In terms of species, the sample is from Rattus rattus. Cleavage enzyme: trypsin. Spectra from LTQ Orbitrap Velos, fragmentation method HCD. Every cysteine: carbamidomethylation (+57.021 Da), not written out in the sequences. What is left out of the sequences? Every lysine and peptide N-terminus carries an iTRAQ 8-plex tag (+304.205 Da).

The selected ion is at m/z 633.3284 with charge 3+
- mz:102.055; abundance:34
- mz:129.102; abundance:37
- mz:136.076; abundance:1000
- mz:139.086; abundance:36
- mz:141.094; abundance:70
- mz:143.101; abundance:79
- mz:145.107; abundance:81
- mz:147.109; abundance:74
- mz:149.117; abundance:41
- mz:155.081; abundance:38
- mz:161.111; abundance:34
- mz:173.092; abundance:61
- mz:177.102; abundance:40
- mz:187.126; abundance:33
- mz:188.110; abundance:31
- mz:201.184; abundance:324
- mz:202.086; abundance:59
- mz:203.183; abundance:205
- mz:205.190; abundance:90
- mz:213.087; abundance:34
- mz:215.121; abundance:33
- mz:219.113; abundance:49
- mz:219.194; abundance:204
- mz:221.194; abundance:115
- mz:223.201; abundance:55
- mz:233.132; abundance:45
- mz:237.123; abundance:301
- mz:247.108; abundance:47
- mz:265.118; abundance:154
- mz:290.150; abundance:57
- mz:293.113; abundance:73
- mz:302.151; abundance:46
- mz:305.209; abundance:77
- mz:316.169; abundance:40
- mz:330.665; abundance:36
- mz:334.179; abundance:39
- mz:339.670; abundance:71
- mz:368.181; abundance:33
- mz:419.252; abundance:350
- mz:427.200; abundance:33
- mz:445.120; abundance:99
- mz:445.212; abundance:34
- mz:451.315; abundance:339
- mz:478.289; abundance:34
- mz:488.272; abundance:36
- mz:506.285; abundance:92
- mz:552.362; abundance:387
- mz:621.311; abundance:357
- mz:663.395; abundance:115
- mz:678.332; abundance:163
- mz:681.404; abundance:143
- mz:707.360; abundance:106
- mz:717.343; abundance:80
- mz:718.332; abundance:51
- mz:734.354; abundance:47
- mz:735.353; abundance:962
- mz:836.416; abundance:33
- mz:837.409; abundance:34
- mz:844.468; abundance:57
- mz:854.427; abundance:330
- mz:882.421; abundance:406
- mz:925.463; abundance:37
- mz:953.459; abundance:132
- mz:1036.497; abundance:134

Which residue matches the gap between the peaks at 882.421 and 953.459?
Gap: 71.038 | Match: alanine (A) | Residue mass: 71.037

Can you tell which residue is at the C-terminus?
Lysine, i.e. K.

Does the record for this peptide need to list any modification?
No.

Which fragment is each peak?
451.315 = y1 | 552.362 = y2 | 681.404 = y3 | 844.468 = y4 | 419.252 = b1 | 506.285 = b2 | 621.311 = b3 | 678.332 = b4 | 735.353 = b5 | 882.421 = b6 | 953.459 = b7 | 663.395 = y3-18 | 488.272 = b2-18 | 717.343 = b5-18 | 718.332 = b5-17 | 1036.497 = b8-18 | 478.289 = a2 | 707.360 = a5 | 854.427 = a6 | 925.463 = a7 | 155.081 = internal AT-18 | 173.092 = internal AT | 219.113 = internal FA | 237.123 = internal TY-28 | 247.108 = internal TY-18 | 265.118 = internal TY | 293.113 = internal YE | 102.055 = imm(E) | 136.076 = imm(Y) | 305.209 = cleaved tag

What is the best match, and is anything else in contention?
NSDGGFATYETK (0.99)

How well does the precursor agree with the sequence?
Taking 633.3299 as the calculated m/z, the error equals -2.4 ppm.

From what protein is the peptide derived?
Lanosterol synthase (Lss, P48450, Rattus norvegicus), residues 496 to 507.

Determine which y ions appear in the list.
y1, y2, y3 and y4.

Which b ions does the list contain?
b1, b2, b3, b4, b5, b6 and b7.